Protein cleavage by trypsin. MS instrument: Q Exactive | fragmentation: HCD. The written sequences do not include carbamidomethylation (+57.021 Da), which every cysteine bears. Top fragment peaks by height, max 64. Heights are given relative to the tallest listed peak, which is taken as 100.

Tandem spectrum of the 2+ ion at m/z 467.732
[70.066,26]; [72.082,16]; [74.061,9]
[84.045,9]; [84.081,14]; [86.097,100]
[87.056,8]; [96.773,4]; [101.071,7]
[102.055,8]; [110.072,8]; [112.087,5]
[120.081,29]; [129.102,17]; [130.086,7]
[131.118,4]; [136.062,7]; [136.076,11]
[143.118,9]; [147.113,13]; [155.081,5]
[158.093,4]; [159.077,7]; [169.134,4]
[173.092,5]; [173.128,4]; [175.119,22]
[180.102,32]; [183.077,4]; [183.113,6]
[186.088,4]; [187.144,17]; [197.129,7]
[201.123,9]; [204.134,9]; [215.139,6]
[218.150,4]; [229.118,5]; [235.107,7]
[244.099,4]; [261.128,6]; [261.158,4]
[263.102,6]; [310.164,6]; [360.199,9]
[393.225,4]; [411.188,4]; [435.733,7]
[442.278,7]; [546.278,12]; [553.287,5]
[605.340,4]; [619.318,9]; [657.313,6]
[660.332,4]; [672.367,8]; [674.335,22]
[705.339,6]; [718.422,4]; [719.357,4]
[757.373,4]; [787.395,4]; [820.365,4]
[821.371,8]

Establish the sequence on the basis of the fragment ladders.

For precursor m/z 467.732 and charge 2+: neutral mass 933.449 Da.

y ions: C-terminus first, starting mass water plus a proton (19.018):
y1 175.119: +156.101 = R
y3 360.199: +185.080 = a gap, perhaps A + N, or G + Q
y4 546.278: +186.079 = W
y5 674.335: +128.057 = Q
y6 821.371: +147.036 = M(+15.99)
Delta mass, final y ion to intact peptide (MH+): 113.09 = L/I

Combined: LM(ox)QW{185.080}R. These steps give only the mass of each gap. L stands for leucine or isoleucine, which have the same mass.

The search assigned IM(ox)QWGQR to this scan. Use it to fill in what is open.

The gap of 185.080 is GQ, calculated 185.080.
The peptide's calculated mass is 933.449 Da.

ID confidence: confident, 99%
Peak annotations: 86.097 -> imm. L/I, 175.119 -> y1, 674.335 -> y5, 546.278 -> y4, 360.199 -> y3, 84.045 -> imm. Q-NH3, 821.371 -> y6, 197.129 -> b2-CH4SO, 101.071 -> imm. Q, 435.733 -> p-CH4SO 2+, 261.128 -> b2, 657.313 -> y5-NH3, 112.087 -> imm. R-NH3, 411.188 -> y6 2+, 757.373 -> y6-CH4SO, 158.093 -> y1-NH3